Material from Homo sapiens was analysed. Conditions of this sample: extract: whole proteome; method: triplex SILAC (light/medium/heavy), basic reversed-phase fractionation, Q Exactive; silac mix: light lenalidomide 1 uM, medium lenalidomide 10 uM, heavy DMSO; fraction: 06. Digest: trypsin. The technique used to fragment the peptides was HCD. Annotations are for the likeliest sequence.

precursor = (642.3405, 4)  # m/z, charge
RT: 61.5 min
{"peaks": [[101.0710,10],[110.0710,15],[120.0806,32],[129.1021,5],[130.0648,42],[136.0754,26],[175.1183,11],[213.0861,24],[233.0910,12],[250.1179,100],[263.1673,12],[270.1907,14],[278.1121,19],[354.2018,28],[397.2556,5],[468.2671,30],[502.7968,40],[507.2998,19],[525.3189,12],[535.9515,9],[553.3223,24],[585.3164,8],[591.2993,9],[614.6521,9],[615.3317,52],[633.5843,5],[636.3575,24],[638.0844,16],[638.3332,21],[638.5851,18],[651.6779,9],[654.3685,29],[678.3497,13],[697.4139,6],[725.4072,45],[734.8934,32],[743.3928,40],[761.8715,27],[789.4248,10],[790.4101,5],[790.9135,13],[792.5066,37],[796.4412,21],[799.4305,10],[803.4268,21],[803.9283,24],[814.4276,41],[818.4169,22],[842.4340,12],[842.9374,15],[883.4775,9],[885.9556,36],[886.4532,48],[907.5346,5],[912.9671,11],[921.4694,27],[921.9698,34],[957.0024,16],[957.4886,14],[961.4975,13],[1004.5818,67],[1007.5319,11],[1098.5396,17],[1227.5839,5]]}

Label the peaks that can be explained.
y(1) 175.1183, y(4) 468.2671, y(5) 615.3317, y(6) 743.3928, y(7) 814.4276, y(8) 961.4975, y(9) 1098.5396, y(10) 1227.5839, y(11)++ 678.3497, y(14)++ 842.4340, y(15)++ 885.9556, y(16)++ 921.4694, y(16)+++ 614.6521, y(17)++ 957.0024, y(17)+++ 638.3332, b(2) 270.1907, b(4) 553.3223, b(5) 654.3685, b(6) 725.4072, b(7) 796.4412, b(8) 883.4775, b(13)++ 734.8934, b(14)++ 803.4268, b(14)+++ 535.9515, y(13)-NH3++ 790.4101, y(16)-NH3++ 912.9671, b(5)-H2O 636.3575, b(6)-H2O++ 354.2018, a(6) 697.4139, p-NH3++++ 638.0844, imm(Q) 101.0710, imm(H) 110.0710, imm(F) 120.0806, b(14)++ isotope 803.9283, y(14)++ isotope 842.9374, y(15)++ isotope 886.4532, y(16)++ isotope 921.9698

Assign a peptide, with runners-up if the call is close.
RIPWTAASSQLKEHFAQFGHVR (prob. 99%)

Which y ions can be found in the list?
y1, y4, y5, y6, y7, y8, y9, y10, y11, y14, y15, y16 and y17.